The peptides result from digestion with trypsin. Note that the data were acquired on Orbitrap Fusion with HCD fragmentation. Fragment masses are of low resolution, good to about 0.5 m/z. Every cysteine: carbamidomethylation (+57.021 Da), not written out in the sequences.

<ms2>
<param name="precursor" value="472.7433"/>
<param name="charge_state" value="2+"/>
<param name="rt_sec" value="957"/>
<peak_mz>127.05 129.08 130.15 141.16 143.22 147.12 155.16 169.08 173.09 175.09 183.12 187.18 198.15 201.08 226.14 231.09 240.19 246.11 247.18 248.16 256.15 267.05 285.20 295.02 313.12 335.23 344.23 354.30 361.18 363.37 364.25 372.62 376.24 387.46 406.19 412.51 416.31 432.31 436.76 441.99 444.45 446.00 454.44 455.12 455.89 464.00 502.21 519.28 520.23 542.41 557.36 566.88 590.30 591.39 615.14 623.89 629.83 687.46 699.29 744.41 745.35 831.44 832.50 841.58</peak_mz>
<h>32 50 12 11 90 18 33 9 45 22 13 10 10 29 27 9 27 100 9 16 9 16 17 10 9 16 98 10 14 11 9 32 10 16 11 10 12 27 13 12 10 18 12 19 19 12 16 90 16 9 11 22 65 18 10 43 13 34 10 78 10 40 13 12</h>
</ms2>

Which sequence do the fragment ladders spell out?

The 2+ precursor ion, m/z 472.7433, has neutral mass 943.472 Da.

The y series is read from the C-terminus and starts from water plus a proton (19.018):
y1 175.09: +156.07 = R
y2 246.11: +71.02 = A
y3 361.18: +115.07 = D
y4 432.31: +71.13 = A
y5 519.28: +86.97 = S
y6 590.30: +71.02 = A
y7 687.46: +97.16 = P
y8 744.41: +56.95 = G
y9 831.44: +87.03 = S
Spacing between the final y ion and MH+: 113.04 = L/I

b-ion series, N-terminus onward, starting at 1.007 (a proton):
b2 201.08: +200.07 = possibly A + E, or L/I + S, or T + V (order not shown)
b? 699.29: +498.21 = a gap (residues unknown)
The gap from the last b ion to the whole peptide (MH+, less water) is 227.18, which corresponds to possibly A + R, or K/Q + V, or L/I + N (order not shown)

The peptide comes out as LSGPASADAR, calculated mass 943.472 Da. The steps do not tell L from I, so the letters chosen there are not shown by the ladders.

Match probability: 99%
Identified fragments: 173.09 a2, 175.09 y1, 183.12 b2-H2O, 201.08 b2, 240.19 b3-H2O, 246.11 y2, 344.23 y7++, 361.18 y3, 372.62 y8++, 416.31 y9++, 432.31 y4, 464.00 p-H2O++, 519.28 y5, 520.23 y5 isotope, 590.30 y6, 591.39 y6 isotope, 687.46 y7, 699.29 b8, 744.41 y8, 745.35 y8 isotope, 831.44 y9, 832.50 y9 isotope